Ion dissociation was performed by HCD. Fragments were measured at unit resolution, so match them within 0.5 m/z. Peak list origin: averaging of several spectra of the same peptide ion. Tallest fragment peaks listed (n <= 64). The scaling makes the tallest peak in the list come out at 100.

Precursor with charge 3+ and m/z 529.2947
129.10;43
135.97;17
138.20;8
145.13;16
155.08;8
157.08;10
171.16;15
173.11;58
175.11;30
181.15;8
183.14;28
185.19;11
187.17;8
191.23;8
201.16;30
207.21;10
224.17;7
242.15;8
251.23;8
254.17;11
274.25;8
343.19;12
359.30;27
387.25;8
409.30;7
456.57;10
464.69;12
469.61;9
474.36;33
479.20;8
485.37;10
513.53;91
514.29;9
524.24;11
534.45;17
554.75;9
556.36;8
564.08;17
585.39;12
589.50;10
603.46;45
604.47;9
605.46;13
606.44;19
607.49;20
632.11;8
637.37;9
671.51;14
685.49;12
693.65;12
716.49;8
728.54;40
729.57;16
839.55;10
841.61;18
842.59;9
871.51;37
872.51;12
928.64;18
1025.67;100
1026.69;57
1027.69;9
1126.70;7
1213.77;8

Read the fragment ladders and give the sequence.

Precursor neutral mass is 1584.862 Da (m/z 529.2947, charge state 3+).

Reading the y ions from the C-terminus, with water plus a proton (19.018) as the start:
y1 175.11: +156.09 = R
y2 274.25: +99.14 = V
y3 387.25: +113.00 = L/I
y4 534.45: +147.20 = F
y5 671.51: +137.06 = H
y6 728.54: +57.03 = G
y7 841.61: +113.07 = L/I
y8 928.64: +87.03 = S
y9 1025.67: +97.03 = P
y10 1126.70: +101.03 = T
y11 1213.77: +87.07 = S
From the final y ion to the full peptide (MH+): 372.10 = maybe W + W

Combined: <372.10>STPSLGHFLVR. These steps give only the mass of each gap. L stands for leucine or isoleucine, which have the same mass.

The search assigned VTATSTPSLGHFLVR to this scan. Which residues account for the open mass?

- VTAT: calculated 372.201, observed 372.10
Total: 1584.862 Da calculated, 1584.862 Da from the precursor.

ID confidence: 99%
Ions assigned:
173.11,a2
175.11,y1
183.14,b2-H2O
201.16,b2
254.17,b3-H2O
274.25,y2
387.25,y3
513.53,y9²⁺
534.45,y4
564.08,y10²⁺
607.49,y11²⁺
671.51,y5
693.65,y13²⁺
728.54,y6
729.57,y6 M+1
841.61,y7
842.59,y7 M+1
928.64,y8
1025.67,y9
1026.69,y9 M+1
1126.70,y10
1213.77,y11